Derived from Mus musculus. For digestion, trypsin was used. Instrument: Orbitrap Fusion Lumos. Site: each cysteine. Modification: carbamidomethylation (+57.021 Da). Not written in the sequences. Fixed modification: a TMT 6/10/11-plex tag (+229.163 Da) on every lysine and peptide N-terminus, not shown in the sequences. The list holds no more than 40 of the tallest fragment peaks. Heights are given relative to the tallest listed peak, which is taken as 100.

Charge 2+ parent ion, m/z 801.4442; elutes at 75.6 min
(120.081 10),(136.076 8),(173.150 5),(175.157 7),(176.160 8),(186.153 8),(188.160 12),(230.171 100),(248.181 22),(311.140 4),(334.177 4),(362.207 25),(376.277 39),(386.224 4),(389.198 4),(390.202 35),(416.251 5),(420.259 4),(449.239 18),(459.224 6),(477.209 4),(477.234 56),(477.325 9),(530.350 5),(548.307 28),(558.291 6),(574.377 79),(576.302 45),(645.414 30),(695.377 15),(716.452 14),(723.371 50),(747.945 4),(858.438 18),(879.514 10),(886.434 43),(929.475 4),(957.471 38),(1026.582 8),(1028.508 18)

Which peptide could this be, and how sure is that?
#1 CSVFYAAPTK	99%

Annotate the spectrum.
* 230.171 = intact tag
* 574.377 = y3
* 477.234 = b2
* 723.371 = b4
* 576.302 = b3
* 886.434 = b5
* 376.277 = y1
* 957.471 = b6
* 390.202 = b1
* 645.414 = y4
* 548.307 = a3
* 362.207 = a1
* 858.438 = a5
* 449.239 = a2
* 1028.508 = b7
* 695.377 = a4
* 716.452 = y5
* 879.514 = y6
* 120.081 = imm F
* 477.325 = y2
* 1026.582 = y7
* 136.076 = imm Y
* 459.224 = b2-H2O
* 558.291 = b3-H2O
* 929.475 = a6
* 334.177 = internal SVF
* 311.140 = internal FY

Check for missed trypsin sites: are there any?
Count: 0.